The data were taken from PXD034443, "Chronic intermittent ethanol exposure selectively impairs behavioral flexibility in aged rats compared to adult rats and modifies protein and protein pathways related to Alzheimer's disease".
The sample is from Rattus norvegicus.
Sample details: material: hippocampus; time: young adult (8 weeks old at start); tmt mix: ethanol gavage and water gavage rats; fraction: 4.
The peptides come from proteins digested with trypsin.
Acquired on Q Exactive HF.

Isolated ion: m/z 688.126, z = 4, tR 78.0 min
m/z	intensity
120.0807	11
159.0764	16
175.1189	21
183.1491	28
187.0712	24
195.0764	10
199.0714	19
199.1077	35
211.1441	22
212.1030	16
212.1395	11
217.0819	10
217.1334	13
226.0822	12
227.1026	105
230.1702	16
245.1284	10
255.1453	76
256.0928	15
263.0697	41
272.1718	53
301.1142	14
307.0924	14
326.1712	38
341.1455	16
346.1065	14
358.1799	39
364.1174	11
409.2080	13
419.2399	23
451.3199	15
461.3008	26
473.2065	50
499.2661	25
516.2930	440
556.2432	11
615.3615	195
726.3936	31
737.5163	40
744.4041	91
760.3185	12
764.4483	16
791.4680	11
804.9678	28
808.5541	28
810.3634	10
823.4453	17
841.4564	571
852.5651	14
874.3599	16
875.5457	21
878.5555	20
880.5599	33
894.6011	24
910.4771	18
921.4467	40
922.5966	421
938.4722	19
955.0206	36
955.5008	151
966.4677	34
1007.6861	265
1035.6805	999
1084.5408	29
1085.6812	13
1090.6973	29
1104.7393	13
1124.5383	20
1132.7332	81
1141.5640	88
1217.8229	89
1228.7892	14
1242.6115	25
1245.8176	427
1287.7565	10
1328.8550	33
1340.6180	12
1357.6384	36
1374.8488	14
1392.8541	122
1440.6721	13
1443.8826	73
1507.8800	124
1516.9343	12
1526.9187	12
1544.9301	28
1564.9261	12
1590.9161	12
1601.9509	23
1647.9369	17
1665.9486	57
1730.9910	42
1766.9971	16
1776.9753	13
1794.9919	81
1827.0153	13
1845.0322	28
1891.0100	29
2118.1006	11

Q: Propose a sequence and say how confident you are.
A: [TMTpro]-K[TMTpro]ANIPIM[Oxidation]DTGENPEVPFPR - firm

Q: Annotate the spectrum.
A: 120.0807 = F immonium, 159.0764 = internal-TG, 175.1189 = y1, 183.1491 = internal-IP-28, 187.0712 = internal-GE, 199.0714 = internal-DT-18, 199.1077 = internal-PE-28, 211.1441 = internal-IP, 212.1030 = internal-NP, 217.0819 = internal-DT, 217.1334 = internal-PF-28, 227.1026 = internal-PE, 245.1284 = internal-PF, 255.1453 = y2-17, 263.0697 = internal-M[Oxidation]D, 272.1718 = y2, 301.1142 = internal-GEN, 326.1712 = internal-PEV, 341.1455 = internal-ENP, 346.1065 = internal-M[Oxidation]DT-18, 358.1799 = internal-PIM[Oxidation], 364.1174 = internal-M[Oxidation]DT, 419.2399 = y3, 473.2065 = internal-PIM[Oxidation]D, 499.2661 = y4-17, 516.2930 = y4, 615.3615 = y5, 726.3936 = y6-18, 737.5163 = b1, 744.4041 = y6, 804.9678 = b9^2+, 808.5541 = b2, 823.4453 = y7-18, 841.4564 = y7, 894.6011 = a3, 922.5966 = b3, 938.4722 = y8-17, 955.0206 = b12^2+, 955.5008 = y8, 1007.6861 = a4, 1035.6805 = b4, 1084.5408 = y9, 1104.7393 = a5, 1124.5383 = y10-17, 1132.7332 = b5, 1141.5640 = y10, 1217.8229 = a6, 1228.7892 = b6-17, 1242.6115 = y11, 1245.8176 = b6, 1328.8550 = b7-64, 1340.6180 = y12-17, 1357.6384 = y12, 1374.8488 = b7-18, 1392.8541 = b7, 1440.6721 = y13-64, 1443.8826 = b8-64, 1507.8800 = b8, 1544.9301 = b9-64, 1590.9161 = b9-18, 1601.9509 = b10-64, 1647.9369 = b10-18, 1665.9486 = b10, 1730.9910 = b11-64, 1766.9971 = a11, 1776.9753 = b11-18, 1794.9919 = b11, 1845.0322 = b12-64, 1891.0100 = b12-18, 2118.1006 = b14-17

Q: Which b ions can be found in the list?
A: b1, b2, b3, b4, b5, b6, b7, b8, b9, b10, b11 and b12.

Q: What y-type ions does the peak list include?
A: y1, y2, y3, y4, y5, y6, y7, y8, y9, y10, y11 and y12.